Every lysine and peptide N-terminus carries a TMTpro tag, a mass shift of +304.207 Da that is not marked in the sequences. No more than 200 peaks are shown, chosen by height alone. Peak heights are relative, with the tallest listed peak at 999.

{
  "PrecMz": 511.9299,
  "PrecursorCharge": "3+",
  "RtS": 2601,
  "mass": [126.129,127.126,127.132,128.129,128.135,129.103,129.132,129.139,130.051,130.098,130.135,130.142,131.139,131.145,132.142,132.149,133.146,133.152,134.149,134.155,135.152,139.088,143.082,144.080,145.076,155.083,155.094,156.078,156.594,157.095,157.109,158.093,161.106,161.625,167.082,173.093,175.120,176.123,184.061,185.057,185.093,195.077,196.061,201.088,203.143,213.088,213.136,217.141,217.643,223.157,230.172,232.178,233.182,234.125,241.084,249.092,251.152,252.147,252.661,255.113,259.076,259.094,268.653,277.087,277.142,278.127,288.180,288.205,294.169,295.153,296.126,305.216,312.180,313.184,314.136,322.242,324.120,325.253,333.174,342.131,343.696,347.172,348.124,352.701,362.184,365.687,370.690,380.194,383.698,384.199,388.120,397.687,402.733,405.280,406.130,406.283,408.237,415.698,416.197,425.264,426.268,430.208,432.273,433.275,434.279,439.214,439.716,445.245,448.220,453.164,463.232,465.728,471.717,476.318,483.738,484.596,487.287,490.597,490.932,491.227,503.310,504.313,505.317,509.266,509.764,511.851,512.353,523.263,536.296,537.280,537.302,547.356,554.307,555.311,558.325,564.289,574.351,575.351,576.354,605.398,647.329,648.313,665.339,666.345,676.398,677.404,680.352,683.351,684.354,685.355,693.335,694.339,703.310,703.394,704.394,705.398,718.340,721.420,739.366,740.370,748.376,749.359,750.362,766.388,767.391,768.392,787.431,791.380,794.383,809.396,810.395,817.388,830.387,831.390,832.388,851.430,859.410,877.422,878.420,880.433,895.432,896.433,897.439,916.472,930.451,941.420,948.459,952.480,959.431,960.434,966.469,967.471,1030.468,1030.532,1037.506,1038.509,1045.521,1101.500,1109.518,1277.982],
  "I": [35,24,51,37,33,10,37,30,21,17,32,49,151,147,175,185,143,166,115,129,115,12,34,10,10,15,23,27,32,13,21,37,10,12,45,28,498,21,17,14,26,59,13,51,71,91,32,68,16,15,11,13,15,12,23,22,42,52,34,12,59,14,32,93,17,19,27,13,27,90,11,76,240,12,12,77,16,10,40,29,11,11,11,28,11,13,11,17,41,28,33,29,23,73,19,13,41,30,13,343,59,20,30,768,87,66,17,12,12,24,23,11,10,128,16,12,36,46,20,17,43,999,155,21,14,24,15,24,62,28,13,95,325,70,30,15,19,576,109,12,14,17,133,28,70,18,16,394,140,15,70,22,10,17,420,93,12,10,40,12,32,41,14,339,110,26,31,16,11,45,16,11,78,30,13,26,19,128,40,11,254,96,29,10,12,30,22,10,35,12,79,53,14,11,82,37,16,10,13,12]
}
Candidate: QAAEM(+15.99)EELHR (high, 99%)
Mods: oxidation on M5
Precursor error: +6.6 ppm
Bonds covered: 9 of 9
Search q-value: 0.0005
Order not fixed by the main ion series: none
Labelled peaks:
126.129 reporter
127.126 reporter
127.132 reporter
128.129 reporter
128.135 reporter
129.132 reporter
129.139 reporter
130.135 reporter
130.142 reporter
131.139 reporter
131.145 reporter
132.142 reporter
132.149 reporter
133.146 reporter
133.152 reporter
134.149 reporter
134.155 reporter
135.152 reporter
143.082 AA internal
156.594 y2^2
157.095 y2^2 iso1
157.109 y1-H2O
158.093 y1-NH3
173.093 AE-CO internal
175.120 y1
176.123 y1 iso1
201.088 AE internal
213.136 y3^2
223.157 LH-CO internal
241.084 EE-H2O internal
249.092 EM(+15.99)-CO internal
251.152 LH internal
259.076 EM(+15.99)-H2O internal
259.094 EE internal
268.653 y4-H2O^2
277.087 EM(+15.99) internal
294.169 y2-H2O
295.153 y2-NH3
305.216 cleaved tag
312.180 y2
313.184 y2 iso1
333.174 y5-H2O^2
348.124 AEM(+15.99) internal
362.184 ELH-H2O internal
380.194 ELH internal
383.698 y6-CH4SO^2
384.199 y6-CH4SO^2 iso1
388.120 EM(+15.99)E-H2O internal
405.280 a1
406.130 EM(+15.99)E internal
406.283 a1 iso1
408.237 y3-NH3
415.698 y6^2
416.197 y6^2 iso1
425.264 y3
426.268 y3 iso1
433.275 b1
434.279 b1 iso1
476.318 a2
487.287 b2-NH3
490.597 parent-CH4SO^3
490.932 parent-CH4SO^3 iso1
504.313 b2
505.317 b2 iso1
536.296 y4-H2O
537.280 y4-NH3
537.302 y4-H2O iso1
547.356 a3
554.307 y4
555.311 y4 iso1
558.325 b3-NH3
575.351 b3
576.354 b3 iso1
665.339 y5-H2O
666.345 y5-H2O iso1
676.398 a4
677.404 a4 iso1
683.351 y5
684.354 y5 iso1
685.355 y5 iso2
704.394 b4
705.398 b4 iso1
766.388 y6-CH4SO
767.391 parent^2
787.431 b5-CH4SO
830.387 y6
831.390 y6 iso1
832.388 y6 iso2
851.430 b5
895.432 y7-CH4SO
896.433 y7-CH4SO iso1
897.439 y7-CH4SO iso2
916.472 b6-CH4SO
941.420 y7-H2O
959.431 y7
960.434 y7 iso1
966.469 y8-CH4SO
967.471 y8-CH4SO iso1
1030.468 y8
1037.506 y9-CH4SO
1038.509 y9-CH4SO iso1
1045.521 b7-CH4SO
1101.500 y9
1109.518 b7

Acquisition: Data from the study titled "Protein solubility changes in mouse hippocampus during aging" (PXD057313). The sample derives from Mus musculus. Sample details: run type: fraction series; material: hippocampus; fraction: 20. For digestion, trypsin was used. Run on Orbitrap Exploris 480, fragmented with HCD.